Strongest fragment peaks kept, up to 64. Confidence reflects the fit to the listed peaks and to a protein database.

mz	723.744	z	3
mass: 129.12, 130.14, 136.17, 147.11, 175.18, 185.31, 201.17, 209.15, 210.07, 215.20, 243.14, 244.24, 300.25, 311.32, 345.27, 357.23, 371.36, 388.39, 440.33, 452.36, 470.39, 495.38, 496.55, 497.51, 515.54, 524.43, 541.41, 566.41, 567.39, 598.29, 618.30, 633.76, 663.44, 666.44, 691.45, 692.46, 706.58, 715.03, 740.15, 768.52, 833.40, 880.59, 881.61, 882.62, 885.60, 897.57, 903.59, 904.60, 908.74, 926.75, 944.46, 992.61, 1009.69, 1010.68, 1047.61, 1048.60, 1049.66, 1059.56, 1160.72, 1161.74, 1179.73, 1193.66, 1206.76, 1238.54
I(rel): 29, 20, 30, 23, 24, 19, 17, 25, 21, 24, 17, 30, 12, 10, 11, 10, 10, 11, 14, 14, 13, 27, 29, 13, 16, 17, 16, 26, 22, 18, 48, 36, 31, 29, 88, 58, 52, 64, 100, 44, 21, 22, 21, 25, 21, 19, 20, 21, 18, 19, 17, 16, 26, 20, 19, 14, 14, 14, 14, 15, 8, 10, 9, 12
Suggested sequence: AGRPIPVPN(+0.98)SGIQISQLGHVK (confidence 98%)
Mods: deamidation on N9
Chemical formula: C96H161N29O28
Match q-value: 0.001
Order not shown by the fragments: A1-G2, R3-I5, P6-V7, P8-N9, S15-L17, G18-V20
Ion assignments: 129.12: b2; 147.11: y1; 440.33: y4; 452.36: b9²⁺; 495.38: b5; 515.54: b11-H2O²⁺; 524.43: b11²⁺; 633.76: y12²⁺; 663.44: y6-H2O; 691.45: b7 or y13²⁺; 740.15: y14²⁺; 768.52: y7; 881.61: y8; 903.59: b9; 992.61: y9-NH3; 1009.69: y9; 1010.68: y9 isotope; 1047.61: b11; 1048.60: b11 isotope; 1160.72: b12; 1161.74: y11-H2O; 1179.73: y11

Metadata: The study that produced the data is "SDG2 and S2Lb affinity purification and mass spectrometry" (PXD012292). Organism of origin: Arabidopsis thaliana. Experimental condition: material: seedlings; time: 10 days old. Protein cleavage by trypsin. The data come from Orbitrap Fusion. The fragment scans are low resolution (about ±0.5 m/z).